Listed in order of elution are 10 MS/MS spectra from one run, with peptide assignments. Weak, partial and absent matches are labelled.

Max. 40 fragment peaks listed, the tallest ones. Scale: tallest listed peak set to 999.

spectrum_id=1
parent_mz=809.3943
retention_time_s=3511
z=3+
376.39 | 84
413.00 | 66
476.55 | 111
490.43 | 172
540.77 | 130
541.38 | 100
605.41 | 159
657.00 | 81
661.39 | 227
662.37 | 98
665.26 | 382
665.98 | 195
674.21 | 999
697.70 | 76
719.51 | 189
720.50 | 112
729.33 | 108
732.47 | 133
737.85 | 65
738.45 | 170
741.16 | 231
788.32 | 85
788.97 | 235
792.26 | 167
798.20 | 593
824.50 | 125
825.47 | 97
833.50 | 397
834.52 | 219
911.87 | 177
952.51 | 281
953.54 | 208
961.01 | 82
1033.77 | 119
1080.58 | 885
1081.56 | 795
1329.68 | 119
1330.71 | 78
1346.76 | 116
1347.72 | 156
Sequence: (tmt)-MN(deam)GQYQQPTDSLNNDNK(tmt)
Confidence: 0.85
Not ruled out: (tmt)-MNGQ(deam)YQQPTDSLNNDNK(tmt) - 0.05
Chemical formula: C95[13C]8H162N26[15N]2O37S; Explained intensity: 59%; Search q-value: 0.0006; From protein: Ubiquitin carboxyl-terminal hydrolase 22 (USP22, Q9UPT9); Observed mass: 2425.161 Da; Residues the ladder does not order: M1-Q4, P8-D10
Fragment matches under the best match: y_1 (376.39) | b_5²⁺ (413.00) | y_2 (490.43) | y_3 (605.41) | b_4 (661.39) | b_4 isotope (662.37) | y_10²⁺ (674.21) | b_10²⁺ (697.70) | y_4 (719.51) | y_4 isotope (720.50) | y_11²⁺ (737.85) | b_11²⁺ (741.16) | b_5 (824.50) | y_5 (833.50) | y_5 isotope (834.52) | b_14²⁺ (911.87) | b_6 (952.51) | b_6 isotope (953.54) | y_16²⁺ or y_7 (1033.77) | b_7 (1080.58) | y_10-NH3 (1329.68) | y_10-NH3 isotope (1330.71) | y_10 (1346.76)

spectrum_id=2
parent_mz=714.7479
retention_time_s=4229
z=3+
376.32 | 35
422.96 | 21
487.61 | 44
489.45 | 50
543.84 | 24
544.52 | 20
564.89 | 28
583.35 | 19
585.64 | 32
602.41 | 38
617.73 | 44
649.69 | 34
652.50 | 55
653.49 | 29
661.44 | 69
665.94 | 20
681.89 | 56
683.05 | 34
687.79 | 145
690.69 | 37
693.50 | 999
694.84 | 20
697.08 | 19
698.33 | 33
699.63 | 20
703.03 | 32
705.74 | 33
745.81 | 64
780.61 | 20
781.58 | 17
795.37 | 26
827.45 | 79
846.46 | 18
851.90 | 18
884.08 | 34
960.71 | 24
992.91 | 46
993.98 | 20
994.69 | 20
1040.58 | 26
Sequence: (tmt)-K(tmt)QEELM(ox)QQYLK(tmt) isolated at M+1
Confidence: 0.75
Not ruled out: (tmt)-K(tmt)QEELM(ox)Q(deam)QYLK(tmt) - 0.15; (tmt)-K(tmt)Q(deam)EELM(ox)QQYLK(tmt) - 0.10
From protein: Corepressor interacting with RBPJ 1 (CIR1, Q86X95); Observed mass: 2141.222 Da (M+1 peak)
Fragment matches under the best match: y_1 (376.32) | b_3²⁺ (422.96) | y_2 (489.45) | b_5²⁺ (543.84) | y_8²⁺ (649.69) | y_3 (652.50) | y_3 isotope (653.49) | a_2 (687.79)

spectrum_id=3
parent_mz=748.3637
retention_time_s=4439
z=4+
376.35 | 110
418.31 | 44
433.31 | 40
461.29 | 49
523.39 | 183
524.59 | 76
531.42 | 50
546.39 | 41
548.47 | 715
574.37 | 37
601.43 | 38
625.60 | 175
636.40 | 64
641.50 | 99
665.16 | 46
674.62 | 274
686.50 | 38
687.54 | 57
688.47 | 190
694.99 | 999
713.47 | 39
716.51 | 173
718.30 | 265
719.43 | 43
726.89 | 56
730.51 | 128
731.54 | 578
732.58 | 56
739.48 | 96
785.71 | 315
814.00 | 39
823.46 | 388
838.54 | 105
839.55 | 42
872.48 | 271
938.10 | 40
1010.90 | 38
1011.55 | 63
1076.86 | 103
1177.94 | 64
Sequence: (tmt)-RQENPGHPGGAGGGEQDFMSDLM(ox)K(tmt) isolated at M+1
Confidence: 0.65
Not ruled out: something unlisted - 0.35
Observed mass: 2989.426 Da (M+1 peak)
Fragment matches: y_1 (376.35) | y_2 (523.39) | b_17³⁺ or b_3-H2O (625.60) | y_3 (636.40) | b_18³⁺ (674.62) | b_19³⁺ (718.30) | b_4-H2O (739.48) | b_21³⁺ (785.71) | b_22³⁺ (823.46) | y_5 (838.54) | y_5 isotope (839.55) | b_23³⁺ (872.48) | b_18²⁺ (1010.90) | b_19²⁺ (1076.86)

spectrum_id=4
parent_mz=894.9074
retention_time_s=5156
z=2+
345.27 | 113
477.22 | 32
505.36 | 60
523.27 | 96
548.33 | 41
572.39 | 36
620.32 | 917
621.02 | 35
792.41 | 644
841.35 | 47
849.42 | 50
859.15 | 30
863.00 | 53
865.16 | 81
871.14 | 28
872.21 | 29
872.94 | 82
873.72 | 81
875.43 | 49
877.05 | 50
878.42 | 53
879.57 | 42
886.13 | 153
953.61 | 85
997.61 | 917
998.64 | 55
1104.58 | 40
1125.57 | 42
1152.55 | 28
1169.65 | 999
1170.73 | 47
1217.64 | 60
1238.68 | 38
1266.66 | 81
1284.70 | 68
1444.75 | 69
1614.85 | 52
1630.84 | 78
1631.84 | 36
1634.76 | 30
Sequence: (tmt)-DC(cam)N(deam)GDTPNLSFYR
Confidence: 0.99
Chemical formula: C73[13C]4H114N19[15N]O27S; Explained intensity: 81%; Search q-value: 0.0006; From protein: Opioid growth factor receptor (OGFR, Q9NZT2); Observed mass: 1787.800 Da; Residues the ladder does not order: G4-D5, T6-N8, S10-Y12
Fragment matches: b_1 (345.27) | a_2 (477.22) | b_2 (505.36) | y_4 (572.39) | b_3 (620.32) | b_5 (792.41) | b_6-H2O (875.43) | y_7-H2O (878.42) | p-H2O²⁺ (886.13) | y_8 (997.61) | y_8 isotope (998.64) | b_8 (1104.58) | y_10-NH3 (1152.55) | y_10 (1169.65) | y_10 isotope (1170.73) | b_9 (1217.64) | y_11-H2O (1266.66) | y_11 (1284.70) | y_12 (1444.75) | b_12 (1614.85)

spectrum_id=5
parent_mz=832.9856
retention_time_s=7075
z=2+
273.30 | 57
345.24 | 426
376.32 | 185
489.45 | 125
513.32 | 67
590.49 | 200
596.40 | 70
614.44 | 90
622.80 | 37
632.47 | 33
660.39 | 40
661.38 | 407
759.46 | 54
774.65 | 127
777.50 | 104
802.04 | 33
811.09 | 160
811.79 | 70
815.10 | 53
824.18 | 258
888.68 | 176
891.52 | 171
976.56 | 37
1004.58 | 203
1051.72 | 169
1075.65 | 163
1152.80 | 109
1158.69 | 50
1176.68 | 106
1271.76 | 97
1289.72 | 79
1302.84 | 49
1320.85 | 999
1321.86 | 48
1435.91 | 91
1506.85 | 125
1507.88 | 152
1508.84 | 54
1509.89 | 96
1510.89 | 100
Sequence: (tmt)-DPATYNIATLK(tmt)
Confidence: 0.99
Chemical formula: C70[13C]8H127N15[15N]2O22; Explained intensity: 81%; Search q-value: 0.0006; From protein: DnaJ homolog subfamily C member 13 (DNAJC13, O75165); Observed mass: 1663.957 Da; Residues the ladder does not order: P2-A3
Fragment matches: b_1 (345.24) | y_1 (376.32) | y_2 (489.45) | b_3 (513.32) | y_3 (590.49) | b_4-H2O (596.40) | b_4 (614.44) | y_4 (661.38) | b_5-H2O (759.46) | y_5 (774.65) | b_5 (777.50) | p-H2O²⁺ (824.18) | y_6 (888.68) | b_6 (891.52) | a_7 (976.56) | b_7 (1004.58) | y_7 (1051.72) | b_8 (1075.65) | y_8 (1152.80) | b_9-H2O (1158.69) | b_9 (1176.68) | b_10-H2O (1271.76) | b_10 (1289.72) | y_10-H2O (1302.84) | y_10 (1320.85) | y_10 isotope (1321.86)

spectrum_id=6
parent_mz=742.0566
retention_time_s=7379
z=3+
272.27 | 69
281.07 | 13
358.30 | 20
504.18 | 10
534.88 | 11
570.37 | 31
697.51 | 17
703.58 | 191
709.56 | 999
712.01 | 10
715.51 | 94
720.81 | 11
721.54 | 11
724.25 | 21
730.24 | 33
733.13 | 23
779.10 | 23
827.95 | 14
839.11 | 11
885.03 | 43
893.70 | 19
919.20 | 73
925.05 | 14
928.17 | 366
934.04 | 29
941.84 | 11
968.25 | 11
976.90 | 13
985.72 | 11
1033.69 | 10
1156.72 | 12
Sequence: (tmt)-QPDISC(cam)ILGTGGK(tmt)S(ph)PR
Confidence: 0.50
Not ruled out: something unlisted - 0.50
Observed mass: 2223.148 Da
Fragment matches: y_2 (272.27) | b_1 (358.30) | b_3 (570.37) | p-H3PO4³⁺ (709.56) | y_13-H3PO4²⁺ (779.10) | b_14-H3PO4²⁺ (928.17) | y_15²⁺ (934.04) | b_8 (1156.72)

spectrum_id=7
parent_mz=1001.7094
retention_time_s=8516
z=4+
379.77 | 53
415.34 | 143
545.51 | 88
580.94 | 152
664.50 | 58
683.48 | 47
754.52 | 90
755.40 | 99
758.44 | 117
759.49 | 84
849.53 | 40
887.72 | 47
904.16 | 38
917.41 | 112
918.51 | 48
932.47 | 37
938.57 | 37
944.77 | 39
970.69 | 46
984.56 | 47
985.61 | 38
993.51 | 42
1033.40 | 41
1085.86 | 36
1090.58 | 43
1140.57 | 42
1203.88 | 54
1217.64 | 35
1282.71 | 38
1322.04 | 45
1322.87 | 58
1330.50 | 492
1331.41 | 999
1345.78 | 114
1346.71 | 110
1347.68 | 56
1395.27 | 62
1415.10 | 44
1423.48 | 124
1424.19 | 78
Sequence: (tmt)-GQPGNAYDGAGQPSAAYLSMSQGAVANANST(ph)PPPYER
Confidence: 0.55
Not ruled out: (tmt)-GQPGNAYDGAGQPSAAYLSMSQGAVANANS(ph)TPPPYER - 0.20; something unlisted - 0.25
Observed mass: 4002.808 Da
Fragment matches under the best match: y_6²⁺ (379.77) | b_2 (415.34) | b_9²⁺ (545.51) | b_10²⁺ (580.94) | b_5 (683.48) | b_6 (754.52) | y_6 (758.44) | b_7 (917.41) | b_7 isotope (918.51) | y_20²⁺ (1085.86) | y_9 (1140.57) | b_11 (1217.64) | y_25²⁺ (1330.50) | b_26-H2O²⁺ (1331.41) | b_12 (1345.78) | b_12 isotope (1346.71)

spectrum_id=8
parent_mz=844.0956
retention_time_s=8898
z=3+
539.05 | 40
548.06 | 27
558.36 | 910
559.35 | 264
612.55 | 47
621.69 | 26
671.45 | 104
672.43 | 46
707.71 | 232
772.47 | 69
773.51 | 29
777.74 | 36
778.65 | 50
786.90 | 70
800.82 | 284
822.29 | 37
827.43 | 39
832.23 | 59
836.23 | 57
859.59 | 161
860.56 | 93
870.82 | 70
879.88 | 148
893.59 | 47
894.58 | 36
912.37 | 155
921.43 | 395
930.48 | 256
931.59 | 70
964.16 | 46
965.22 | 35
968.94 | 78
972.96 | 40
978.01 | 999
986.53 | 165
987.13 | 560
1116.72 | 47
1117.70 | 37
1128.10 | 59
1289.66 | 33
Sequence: (tmt)-NHLLADGGSFGDWASTIPGQTR isolated at M+1
Confidence: 0.60
Not ruled out: (tmt)-N(deam)HLLADGGSFGDWASTIPGQTR - 0.40
From protein: Rho GTPase-activating protein 10 (ARHGAP10, A1A4S6); Observed mass: 2529.265 Da (M+1 peak)
Fragment matches under the best match: b_9²⁺ (548.06) | y_5 (558.36) | y_5 isotope (559.35) | y_6 (671.45) | y_6 isotope (672.43) | b_12²⁺ (707.71) | y_7 (772.47) | y_7 isotope (773.51) | b_5 (778.65) | b_13²⁺ (800.82) | b_14²⁺ (836.23) | y_8 (859.59) | y_8 isotope (860.56) | b_15²⁺ (879.88) | b_6 (893.59) | y_18²⁺ (912.37) | b_16-H2O²⁺ or b_16-NH3²⁺ (921.43) | b_17²⁺ (986.53) | y_10 (1116.72) | y_10 isotope (1117.70)

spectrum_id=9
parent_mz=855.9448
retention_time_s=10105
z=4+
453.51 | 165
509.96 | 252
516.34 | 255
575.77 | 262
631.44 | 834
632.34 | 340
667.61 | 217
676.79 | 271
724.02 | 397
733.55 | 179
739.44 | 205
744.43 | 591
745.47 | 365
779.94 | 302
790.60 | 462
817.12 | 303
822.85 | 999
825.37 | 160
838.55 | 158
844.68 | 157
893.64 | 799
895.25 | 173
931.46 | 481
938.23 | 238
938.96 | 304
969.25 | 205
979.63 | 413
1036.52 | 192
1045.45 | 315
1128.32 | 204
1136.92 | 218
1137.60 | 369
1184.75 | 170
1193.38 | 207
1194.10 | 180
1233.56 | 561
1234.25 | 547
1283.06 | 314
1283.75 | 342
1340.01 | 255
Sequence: (tmt)-HAVSDPSILDSLDLNEDEREVLIN(deam)NINR
Confidence: 0.40
Not ruled out: (tmt)-HAVSDPSILDSLDLNEDEREVLINNIN(deam)R - 0.05; (tmt)-HAVSDPSILDSLDLNEDEREVLINN(deam)INR - 0.05; something unlisted - 0.50
Observed mass: 3419.750 Da
Fragment matches under the best match: y_4 (516.34) | b_9²⁺ (575.77) | y_5 (631.44) | y_5 isotope (632.34) | b_11²⁺ (676.79) | b_5 (739.44) | y_6 (744.43) | y_6 isotope (745.47) | b_13²⁺ (790.60) | b_20³⁺ (822.85) | b_15-H2O²⁺ or y_23³⁺ (895.25) | b_8 (1036.52) | y_19²⁺ (1136.92) | y_20²⁺ (1193.38) | b_20²⁺ (1233.56) | b_21²⁺ (1283.06)

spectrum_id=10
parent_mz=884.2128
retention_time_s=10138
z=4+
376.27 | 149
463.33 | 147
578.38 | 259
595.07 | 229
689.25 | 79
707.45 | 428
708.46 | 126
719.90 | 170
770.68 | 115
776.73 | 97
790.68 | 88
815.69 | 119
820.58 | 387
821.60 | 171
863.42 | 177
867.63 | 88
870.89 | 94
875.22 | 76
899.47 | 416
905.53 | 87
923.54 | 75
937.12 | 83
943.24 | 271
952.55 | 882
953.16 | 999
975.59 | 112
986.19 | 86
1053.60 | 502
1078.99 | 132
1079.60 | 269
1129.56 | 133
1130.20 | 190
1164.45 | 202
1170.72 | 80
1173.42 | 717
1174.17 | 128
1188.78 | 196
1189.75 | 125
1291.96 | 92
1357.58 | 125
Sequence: (tmt)-NSPM(ox)AQTPPC(cam)HLPNIPGVTSPGTLIEDSK(tmt) isolated at M+1
Confidence: 0.90
Chemical formula: C147[13C]8H252N38[15N]2O49S2; Explained intensity: 52%; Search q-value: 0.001; From protein: Eukaryotic translation initiation factor 4E-binding protein 2 (EIF4EBP2, Q13542); Observed mass: 3532.822 Da (M+1 peak); Residues the ladder does not order: N1-T7, P8-L12, P13-I15, P16-V18, P21-L24
Fragment matches: y_1 (376.27) | y_2 (463.33) | y_3 (578.38) | y_9²⁺ (595.07) | y_4 (707.45) | y_4 isotope (708.46) | b_12²⁺ (790.68) | y_14²⁺ (815.69) | y_5 (820.58) | y_5 isotope (821.60) | b_15²⁺ (952.55) | b_7 (975.59) | b_18²⁺ (1078.99) | b_19²⁺ (1129.56) | y_9-H2O (1170.72) | b_20²⁺ (1173.42) | y_9 (1188.78) | y_9 isotope (1189.75) | b_24²⁺ (1357.58)

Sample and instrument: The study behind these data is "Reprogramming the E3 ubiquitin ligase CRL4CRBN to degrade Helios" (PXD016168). The material is from Homo sapiens. Conditions of this sample: run type: fraction series; strain: Jurkat; material: cells; health: T-cell acute lymphoblastic leukemia cell line; time: 4 hours; tmt channels: vehicle (DMSO) x3, ALV1 1 µM, ALV2 1 µM; fraction: 19. The sample was digested using trypsin. Tandem mass spectra were obtained on Orbitrap Fusion Lumos by means of CID fragmentation. Fragment tolerance: 0.5 m/z.